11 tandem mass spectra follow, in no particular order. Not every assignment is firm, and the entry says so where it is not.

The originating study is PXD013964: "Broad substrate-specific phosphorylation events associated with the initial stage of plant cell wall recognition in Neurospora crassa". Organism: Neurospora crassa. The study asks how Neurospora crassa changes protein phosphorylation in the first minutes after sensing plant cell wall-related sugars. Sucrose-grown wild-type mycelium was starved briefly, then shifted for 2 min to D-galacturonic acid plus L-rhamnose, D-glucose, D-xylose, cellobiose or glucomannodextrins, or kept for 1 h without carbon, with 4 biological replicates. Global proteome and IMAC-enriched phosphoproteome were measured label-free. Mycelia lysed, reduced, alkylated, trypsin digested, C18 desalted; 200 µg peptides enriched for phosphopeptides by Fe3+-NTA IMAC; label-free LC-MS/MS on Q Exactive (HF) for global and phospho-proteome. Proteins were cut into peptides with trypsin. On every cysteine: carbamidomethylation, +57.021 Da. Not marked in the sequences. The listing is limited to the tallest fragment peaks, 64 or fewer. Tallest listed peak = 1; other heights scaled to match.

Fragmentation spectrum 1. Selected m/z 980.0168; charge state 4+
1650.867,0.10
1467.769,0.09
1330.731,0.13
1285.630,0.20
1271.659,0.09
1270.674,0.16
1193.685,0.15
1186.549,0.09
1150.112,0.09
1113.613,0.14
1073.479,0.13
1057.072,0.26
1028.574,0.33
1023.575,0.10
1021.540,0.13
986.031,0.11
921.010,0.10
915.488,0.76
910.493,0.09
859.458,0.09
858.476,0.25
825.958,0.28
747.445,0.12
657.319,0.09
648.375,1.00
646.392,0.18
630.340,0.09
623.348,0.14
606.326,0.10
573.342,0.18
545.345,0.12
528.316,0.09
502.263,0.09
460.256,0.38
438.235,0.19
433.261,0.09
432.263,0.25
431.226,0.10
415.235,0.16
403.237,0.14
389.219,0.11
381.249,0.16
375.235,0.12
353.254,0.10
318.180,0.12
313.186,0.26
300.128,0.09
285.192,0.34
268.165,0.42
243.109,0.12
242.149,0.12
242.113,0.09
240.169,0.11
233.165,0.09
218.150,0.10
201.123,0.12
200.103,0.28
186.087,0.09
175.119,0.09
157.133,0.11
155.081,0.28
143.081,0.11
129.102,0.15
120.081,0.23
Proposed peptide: AAGLFISTAGLGGGQESTAIAAMSTLAHHGIIYVPLGYAK selected as M+2 - 85%; alternatively AAGLFISTAGLGGGQ(+0.98)ESTAIAAMSTLAHHGIIYVPLGYAK selected as M+1 - 5%
Annotated peaks for the first candidate: 120.081: imm(F), 129.102: y1-H2O, 143.081: b2, 200.103: b3, 201.123: y2-NH3, 218.150: y2, 242.149: AGL internal, 243.109: GGQ internal, 268.165: PLG internal, 285.192: a4, 300.128: GGGQ internal, 313.186: b4, 318.180: GLF internal, 389.219: AGLF internal, 431.226: PLGY internal, 432.263: a5, 438.235: y4, 460.256: b5, 502.263: PLGYA internal, 545.345: a6, 573.342: b6, 648.375: y6, 747.445: y7, 910.493: y8, 986.031: y18++, 1021.540: y19++, 1023.575: y9, 1057.072: y20++, 1113.613: y21++, 1193.685: y11, 1330.731: y12

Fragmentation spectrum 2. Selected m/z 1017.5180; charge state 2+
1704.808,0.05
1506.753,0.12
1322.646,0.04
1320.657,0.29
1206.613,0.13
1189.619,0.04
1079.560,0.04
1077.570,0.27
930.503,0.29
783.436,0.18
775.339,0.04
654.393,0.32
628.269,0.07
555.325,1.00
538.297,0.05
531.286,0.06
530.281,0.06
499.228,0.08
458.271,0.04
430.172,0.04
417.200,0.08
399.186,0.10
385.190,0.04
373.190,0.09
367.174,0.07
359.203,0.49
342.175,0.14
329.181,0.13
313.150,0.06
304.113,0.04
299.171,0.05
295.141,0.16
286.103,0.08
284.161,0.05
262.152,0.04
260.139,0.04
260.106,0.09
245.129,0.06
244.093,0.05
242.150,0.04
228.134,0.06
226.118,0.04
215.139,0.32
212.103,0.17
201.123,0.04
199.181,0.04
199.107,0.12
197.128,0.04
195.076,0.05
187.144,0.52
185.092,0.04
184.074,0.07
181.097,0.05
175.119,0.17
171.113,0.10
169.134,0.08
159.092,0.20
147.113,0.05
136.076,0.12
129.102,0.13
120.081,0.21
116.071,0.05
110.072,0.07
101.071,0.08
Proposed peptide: TLNPTWNEFFEVPVPSR selected as M+1 - 99%
Annotated peaks: 120.081: imm(F), 159.092: imm(W), 171.113: PT-CO internal, 175.119: y1, 181.097: PT-H2O internal, 185.092: PS internal, 187.144: a2, 197.128: b2-H2O, 199.107: PT internal, 212.103: NP internal, 215.139: b2, 228.134: LN internal, 244.093: NE internal, 262.152: y2, 284.161: VPS internal, 295.141: NPT-H2O internal, 313.150: NPT internal, 329.181: b3, 342.175: y3-NH3, 359.203: y3, 430.172: WNE internal, 458.271: y4, 499.228: NPTW internal, 530.281: y9-H2O++, 538.297: y5-NH3, 555.325: y5, 628.269: PTWNE internal, 654.393: y6, 775.339: PTWNEF internal, 783.436: y7, 930.503: y8, 1077.570: y9, 1206.613: y10, 1320.657: y11

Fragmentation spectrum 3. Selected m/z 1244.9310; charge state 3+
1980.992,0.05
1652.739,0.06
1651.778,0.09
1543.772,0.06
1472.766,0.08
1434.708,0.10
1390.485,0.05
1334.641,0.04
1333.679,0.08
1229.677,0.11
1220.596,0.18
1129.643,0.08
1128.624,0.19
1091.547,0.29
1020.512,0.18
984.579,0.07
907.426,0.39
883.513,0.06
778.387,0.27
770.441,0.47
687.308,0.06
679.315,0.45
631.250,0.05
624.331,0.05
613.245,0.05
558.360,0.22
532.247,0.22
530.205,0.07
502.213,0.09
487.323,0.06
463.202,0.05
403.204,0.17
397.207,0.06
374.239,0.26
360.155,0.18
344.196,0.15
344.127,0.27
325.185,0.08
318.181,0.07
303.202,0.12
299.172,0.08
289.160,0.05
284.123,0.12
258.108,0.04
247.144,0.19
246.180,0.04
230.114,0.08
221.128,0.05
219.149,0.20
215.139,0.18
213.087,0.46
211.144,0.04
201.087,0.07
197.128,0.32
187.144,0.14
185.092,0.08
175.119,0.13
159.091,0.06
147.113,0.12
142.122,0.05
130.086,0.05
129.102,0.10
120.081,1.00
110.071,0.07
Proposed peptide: ITFPDMWTNTCCSHPLNLANETGSTLPDAIAGVK selected as M+1 - 75%; alternatively ITFPDMWTNTCCSHPLN(+0.98)LANETGSTLPDAIAGVK - 5%; alternatively ITFPDMWTN(+0.98)TCCSHPLNLANETGSTLPDAIAGVK - 5%
Annotated peaks for the first candidate: 110.071: imm(H), 120.081: imm(F), 129.102: y1-H2O, 130.086: y1-NH3, 147.113: y1, 159.091: imm(W), 185.092: PD-CO internal, 187.144: a2, 197.128: b2-H2O, 211.144: PL internal, 213.087: PD internal, 215.139: b2, 246.180: y2, 284.123: PDA internal, 299.172: NLA internal, 303.202: y3, 325.185: PLN internal, 344.127: PDM internal, 344.196: b3-H2O, 360.155: FPD internal, 374.239: y4, 397.207: LPDA internal, 487.323: y5, 530.205: PDMW internal, 558.360: y6, 631.250: PDMWT internal, 687.308: b6-H2O, 770.441: y8, 883.513: y9, 984.579: y10, 1128.624: y12, 1229.677: y13, 1472.766: y15, 1543.772: y16

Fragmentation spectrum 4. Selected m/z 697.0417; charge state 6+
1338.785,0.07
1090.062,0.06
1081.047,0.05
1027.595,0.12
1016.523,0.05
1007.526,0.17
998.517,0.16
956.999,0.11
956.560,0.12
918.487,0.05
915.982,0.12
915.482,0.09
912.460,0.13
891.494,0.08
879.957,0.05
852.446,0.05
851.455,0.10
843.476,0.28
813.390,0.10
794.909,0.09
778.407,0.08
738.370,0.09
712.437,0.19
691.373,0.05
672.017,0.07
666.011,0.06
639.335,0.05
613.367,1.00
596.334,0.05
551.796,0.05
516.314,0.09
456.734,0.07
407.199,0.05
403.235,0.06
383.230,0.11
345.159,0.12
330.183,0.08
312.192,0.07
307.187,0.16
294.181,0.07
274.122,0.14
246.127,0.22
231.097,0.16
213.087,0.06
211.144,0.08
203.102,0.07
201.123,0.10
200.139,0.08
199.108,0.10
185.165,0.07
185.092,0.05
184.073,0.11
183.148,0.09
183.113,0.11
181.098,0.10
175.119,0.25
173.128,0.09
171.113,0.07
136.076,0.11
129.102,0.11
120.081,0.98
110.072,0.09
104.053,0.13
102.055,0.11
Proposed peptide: CIAKPENVPETVHLLGATTFVTEVTEPTLALMVPLLDR selected as M+2 - 99%
Annotated peaks: 102.055: imm(E), 104.053: imm(M), 110.072: imm(H), 120.081: imm(F), 171.113: LG internal, 173.128: TV-CO internal, 175.119: y1, 181.098: PT-H2O internal, 183.113: TV-H2O internal, 183.148: PL-CO internal, 185.092: TT-H2O internal, 199.108: PT internal, 200.139: AK internal, 201.123: TV internal, 203.102: TT internal, 211.144: PL internal, 213.087: ET-H2O internal, 231.097: ET internal, 246.127: a2, 274.122: b2, 294.181: PTL-H2O internal, 307.187: y5++, 312.192: PTL internal, 345.159: b3, 383.230: PTLA internal, 407.199: b7++, 456.734: b8++, 516.314: y4, 596.334: y5-NH3, 613.367: y5, 712.437: y6, 738.370: b13++, 794.909: b14++, 813.390: b7, 843.476: y7, 851.455: b15++, 879.957: b16++, 912.460: b8, 915.482: b17++, 915.982: b17++ isotope, 956.560: y8, 956.999: b18-H2O++, 1007.526: b19-H2O++, 1016.523: b19++, 1027.595: y9, 1090.062: b20++, 1338.785: y12

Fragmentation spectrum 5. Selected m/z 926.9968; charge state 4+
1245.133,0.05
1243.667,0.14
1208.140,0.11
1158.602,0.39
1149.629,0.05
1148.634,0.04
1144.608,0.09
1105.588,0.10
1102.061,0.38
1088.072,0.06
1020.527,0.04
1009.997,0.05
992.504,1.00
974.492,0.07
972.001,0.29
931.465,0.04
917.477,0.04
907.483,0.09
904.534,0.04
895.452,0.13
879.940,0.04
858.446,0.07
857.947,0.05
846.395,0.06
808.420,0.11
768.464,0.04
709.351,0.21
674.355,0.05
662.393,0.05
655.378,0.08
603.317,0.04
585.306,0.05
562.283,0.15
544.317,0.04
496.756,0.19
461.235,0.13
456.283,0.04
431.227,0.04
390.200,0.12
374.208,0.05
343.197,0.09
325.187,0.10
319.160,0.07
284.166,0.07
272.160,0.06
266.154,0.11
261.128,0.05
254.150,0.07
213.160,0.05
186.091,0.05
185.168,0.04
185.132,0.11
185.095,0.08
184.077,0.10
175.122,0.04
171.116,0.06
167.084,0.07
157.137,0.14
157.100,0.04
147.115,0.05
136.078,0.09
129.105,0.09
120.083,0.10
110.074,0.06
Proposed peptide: ALSAIQAIAQHSEVSAHVEPYLVALLPSVFTAAGDK selected as M+1 - 99%
Annotated peaks: 120.083: imm(F), 136.078: imm(Y), 147.115: y1, 213.160: LV internal, 254.150: b3-H2O, 272.160: b3, 319.160: y3, 325.187: b4-H2O, 343.197: b4, 374.208: PYL internal, 390.200: y4, 431.227: PSVF internal, 456.283: b5, 461.235: y5, 496.756: y10++, 544.317: PYLVA internal, 562.283: y6, 603.317: PSVFTA internal, 655.378: b7, 709.351: y7, 768.464: b8, 808.420: y8, 857.947: b17++, 858.446: b17++ isotope, 895.452: y9, 907.483: b18++, 972.001: b19++, 974.492: y10-H2O, 992.504: y10, 1020.527: b20++, 1102.061: b21++, 1105.588: y11, 1158.602: b22++, 1208.140: b23++, 1243.667: b24++

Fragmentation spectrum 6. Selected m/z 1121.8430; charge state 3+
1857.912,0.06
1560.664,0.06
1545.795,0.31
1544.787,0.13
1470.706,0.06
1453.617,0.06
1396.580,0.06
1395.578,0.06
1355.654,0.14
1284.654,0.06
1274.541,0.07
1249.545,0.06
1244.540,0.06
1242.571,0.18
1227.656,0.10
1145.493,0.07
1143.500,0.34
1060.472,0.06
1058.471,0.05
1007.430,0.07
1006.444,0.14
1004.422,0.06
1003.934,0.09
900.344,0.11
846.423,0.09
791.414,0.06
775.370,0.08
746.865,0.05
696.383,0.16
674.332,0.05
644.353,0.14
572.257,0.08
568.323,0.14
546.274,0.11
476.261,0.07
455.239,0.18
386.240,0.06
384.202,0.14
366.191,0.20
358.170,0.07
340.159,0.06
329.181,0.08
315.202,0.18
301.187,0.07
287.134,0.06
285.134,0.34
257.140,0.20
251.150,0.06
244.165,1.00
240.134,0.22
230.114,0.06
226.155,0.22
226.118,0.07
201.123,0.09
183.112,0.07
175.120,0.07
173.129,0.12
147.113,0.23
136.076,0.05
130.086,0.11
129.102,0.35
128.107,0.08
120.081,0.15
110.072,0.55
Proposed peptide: VTGAGADNKEDCVEEFFHLVHCATQCAAPK selected as M+2 - 99%
Annotated peaks: 110.072: imm(H), 120.081: imm(F), 129.102: y1-H2O, 130.086: y1-NH3, 147.113: y1, 173.129: a2, 183.112: b2-H2O, 201.123: b2, 226.155: y2-H2O, 230.114: TQ internal, 240.134: b3-H2O, 244.165: y2, 251.150: HL internal, 257.140: FH-CO internal, 285.134: FH internal, 287.134: TGAG internal, 301.187: a4, 315.202: y3, 329.181: b4, 358.170: DNK internal, 386.240: y4, 546.274: y5, 674.332: y6, 746.865: y13++, 775.370: y7, 846.423: y8, 1003.934: b18++, 1006.444: y9, 1058.471: b11, 1060.472: b19++, 1143.500: y10, 1242.571: y11, 1249.545: b22-H2O++, 1274.541: y21++, 1355.654: y12

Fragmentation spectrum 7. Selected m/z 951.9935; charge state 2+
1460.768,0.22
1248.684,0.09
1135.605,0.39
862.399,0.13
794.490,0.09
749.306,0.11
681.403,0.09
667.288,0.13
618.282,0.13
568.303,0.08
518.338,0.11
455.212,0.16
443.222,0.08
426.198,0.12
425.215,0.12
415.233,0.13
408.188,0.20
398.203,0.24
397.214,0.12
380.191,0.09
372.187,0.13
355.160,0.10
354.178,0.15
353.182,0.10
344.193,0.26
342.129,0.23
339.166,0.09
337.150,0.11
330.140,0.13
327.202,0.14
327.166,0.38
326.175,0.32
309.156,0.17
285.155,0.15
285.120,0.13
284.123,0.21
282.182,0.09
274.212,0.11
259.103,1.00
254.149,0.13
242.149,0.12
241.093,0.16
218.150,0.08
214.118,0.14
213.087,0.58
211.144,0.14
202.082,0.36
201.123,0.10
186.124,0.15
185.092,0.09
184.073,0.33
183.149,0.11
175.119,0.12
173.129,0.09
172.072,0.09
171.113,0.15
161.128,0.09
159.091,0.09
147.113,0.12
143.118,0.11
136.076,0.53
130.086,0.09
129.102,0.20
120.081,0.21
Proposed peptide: no confident match

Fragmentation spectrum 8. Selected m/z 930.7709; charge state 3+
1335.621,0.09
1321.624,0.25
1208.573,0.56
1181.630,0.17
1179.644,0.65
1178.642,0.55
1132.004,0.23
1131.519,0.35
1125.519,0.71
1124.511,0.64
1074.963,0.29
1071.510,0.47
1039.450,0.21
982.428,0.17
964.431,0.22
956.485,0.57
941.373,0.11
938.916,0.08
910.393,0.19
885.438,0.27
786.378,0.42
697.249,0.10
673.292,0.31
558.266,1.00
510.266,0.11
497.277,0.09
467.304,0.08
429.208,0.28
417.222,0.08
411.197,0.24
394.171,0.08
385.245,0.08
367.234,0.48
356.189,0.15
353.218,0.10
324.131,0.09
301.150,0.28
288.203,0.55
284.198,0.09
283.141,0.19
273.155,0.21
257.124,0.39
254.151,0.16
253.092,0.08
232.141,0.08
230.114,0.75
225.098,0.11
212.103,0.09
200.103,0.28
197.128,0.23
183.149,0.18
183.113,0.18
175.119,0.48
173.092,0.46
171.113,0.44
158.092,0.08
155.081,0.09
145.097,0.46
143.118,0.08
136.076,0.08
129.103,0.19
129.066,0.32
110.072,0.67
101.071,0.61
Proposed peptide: TAGAQVIANSGHDDMIHDAVLDYYGR selected as M+1 - 99%
Annotated peaks: 101.071: imm(Q), 110.072: imm(H), 129.066: AG internal, 136.076: imm(Y), 143.118: AV-CO internal, 145.097: a2, 155.081: b2-H2O, 158.092: y1-NH3, 171.113: AV internal, 173.092: b2, 175.119: y1, 200.103: AQ internal, 212.103: b3-H2O, 225.098: HD-CO internal, 230.114: b3, 232.141: y2, 253.092: HD internal, 257.124: GAQ internal, 273.155: a4, 283.141: b4-H2O, 284.198: VIA internal, 301.150: b4, 324.131: HDA internal, 411.197: b5-H2O, 429.208: b5, 510.266: b6-H2O, 558.266: y4, 673.292: y5, 786.378: y6, 885.438: y7, 910.393: y15++, 938.916: y16++, 956.485: y8, 982.428: y17++, 1039.450: y18++, 1071.510: y9, 1074.963: y19++, 1131.519: y20++, 1208.573: y10, 1335.621: y25-H2O++

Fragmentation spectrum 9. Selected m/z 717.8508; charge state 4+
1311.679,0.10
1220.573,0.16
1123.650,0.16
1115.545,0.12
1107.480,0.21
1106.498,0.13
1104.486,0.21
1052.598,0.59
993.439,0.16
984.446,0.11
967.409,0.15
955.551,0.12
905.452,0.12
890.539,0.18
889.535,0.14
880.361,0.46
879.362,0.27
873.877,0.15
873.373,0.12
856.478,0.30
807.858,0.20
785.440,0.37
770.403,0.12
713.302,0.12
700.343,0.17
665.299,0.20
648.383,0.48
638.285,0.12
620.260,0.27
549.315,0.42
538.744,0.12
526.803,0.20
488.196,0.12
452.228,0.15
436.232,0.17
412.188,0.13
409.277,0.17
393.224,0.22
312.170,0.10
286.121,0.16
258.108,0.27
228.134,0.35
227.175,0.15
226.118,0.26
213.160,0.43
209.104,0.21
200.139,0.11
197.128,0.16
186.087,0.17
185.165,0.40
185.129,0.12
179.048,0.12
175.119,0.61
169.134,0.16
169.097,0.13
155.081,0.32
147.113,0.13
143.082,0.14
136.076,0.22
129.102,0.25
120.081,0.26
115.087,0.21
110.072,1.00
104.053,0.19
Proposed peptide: AADATAHANSGHPGAPMGMAPVAHVLFNR - 99%
Annotated peaks: 104.053: imm(M), 110.072: imm(H), 115.087: a2, 120.081: imm(F), 143.082: b2, 155.081: PG internal, 169.097: AP internal, 169.134: PV-CO internal, 175.119: y1, 185.165: VL-CO internal, 186.087: AN internal, 197.128: PV internal, 209.104: AH internal, 213.160: VL internal, 226.118: PGA internal, 258.108: b3, 286.121: PMG internal, 393.224: y6++, 412.188: b9++, 436.232: y3, 488.196: PMGMA internal, 526.803: y9++, 549.315: y4, 638.285: b7, 648.383: y5, 665.299: b15++, 770.403: y14++, 785.440: y6, 807.858: b18++, 856.478: y7, 873.373: b19++, 873.877: b19++ isotope, 955.551: y8, 1052.598: y9, 1104.486: b12

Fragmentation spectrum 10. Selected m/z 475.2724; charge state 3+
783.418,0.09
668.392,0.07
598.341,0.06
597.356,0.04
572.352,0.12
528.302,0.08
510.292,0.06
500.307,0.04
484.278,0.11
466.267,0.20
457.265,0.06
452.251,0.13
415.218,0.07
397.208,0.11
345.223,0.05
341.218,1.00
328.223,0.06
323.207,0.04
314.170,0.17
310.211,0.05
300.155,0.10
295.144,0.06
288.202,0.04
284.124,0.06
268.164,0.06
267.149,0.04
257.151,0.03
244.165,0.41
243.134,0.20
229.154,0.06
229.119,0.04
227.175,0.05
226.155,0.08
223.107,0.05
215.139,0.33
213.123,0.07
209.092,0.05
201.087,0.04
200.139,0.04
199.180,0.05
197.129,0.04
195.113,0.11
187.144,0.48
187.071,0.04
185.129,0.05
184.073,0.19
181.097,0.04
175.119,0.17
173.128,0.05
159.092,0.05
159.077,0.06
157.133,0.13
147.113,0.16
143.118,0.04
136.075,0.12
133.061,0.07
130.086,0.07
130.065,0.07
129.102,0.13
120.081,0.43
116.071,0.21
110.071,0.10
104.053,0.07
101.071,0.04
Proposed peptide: TLLEAIDAIE(+14.02)PPK - 90%
Annotated peaks: 129.102: y1-H2O, 130.086: y1-NH3, 147.113: y1, 157.133: AI-CO internal, 159.077: DA-CO internal, 185.129: AI internal, 187.071: DA internal, 187.144: a2, 195.113: PP internal, 197.129: b2-H2O, 199.180: LL-CO internal, 201.087: EA internal, 215.139: b2, 226.155: y2-H2O, 227.175: LL internal, 229.119: ID internal, 229.154: IE(+14.02)-CO internal, 243.134: LE internal, 244.165: y2, 257.151: IE(+14.02) internal, 300.155: AID internal, 310.211: b3-H2O, 314.170: LEA internal, 323.207: y3-H2O, 328.223: b3, 341.218: y3, 457.265: b4, 466.267: y4-H2O, 484.278: y4, 500.307: a5, 510.292: b5-H2O, 528.302: b5, 597.356: y5, 668.392: y6, 783.418: y7

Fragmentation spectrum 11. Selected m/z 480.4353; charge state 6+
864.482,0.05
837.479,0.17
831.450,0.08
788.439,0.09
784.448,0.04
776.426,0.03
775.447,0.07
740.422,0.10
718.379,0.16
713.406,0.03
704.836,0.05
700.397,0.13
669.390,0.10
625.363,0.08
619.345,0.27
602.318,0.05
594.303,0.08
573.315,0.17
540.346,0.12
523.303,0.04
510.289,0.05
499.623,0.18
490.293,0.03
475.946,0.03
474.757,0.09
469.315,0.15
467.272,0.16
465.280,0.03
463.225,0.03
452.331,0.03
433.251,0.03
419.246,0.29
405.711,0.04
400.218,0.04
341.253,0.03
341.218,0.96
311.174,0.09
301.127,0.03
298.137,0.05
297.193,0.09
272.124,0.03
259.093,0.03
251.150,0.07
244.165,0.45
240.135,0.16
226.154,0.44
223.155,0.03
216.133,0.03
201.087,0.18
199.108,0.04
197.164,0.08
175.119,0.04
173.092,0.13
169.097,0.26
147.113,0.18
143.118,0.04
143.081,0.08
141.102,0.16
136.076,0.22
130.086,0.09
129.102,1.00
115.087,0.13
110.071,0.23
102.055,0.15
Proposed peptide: KAEAPKPAAPKPAAAPAAAAEEPAEAPKPK selected as M+2 - 90%
Annotated peaks: 102.055: imm(E), 129.102: y1-H2O, 130.086: y1-NH3, 147.113: y1, 226.154: y2-H2O, 240.135: b5-H2O++, 244.165: y2, 272.124: AEA internal, 297.193: APK internal, 298.137: EAP internal, 311.174: b3-H2O, 400.218: b4, 419.246: y8++, 465.280: PKPAA internal, 467.272: b15+++, 469.315: y4, 474.757: y9-H2O++, 499.623: b16+++, 523.303: b17+++, 540.346: y5, 625.363: b6, 669.390: y6, 700.397: b15++, 740.422: y7, 775.447: b8-H2O, 776.426: b8-NH3, 784.448: b17++, 837.479: y8, 864.482: b9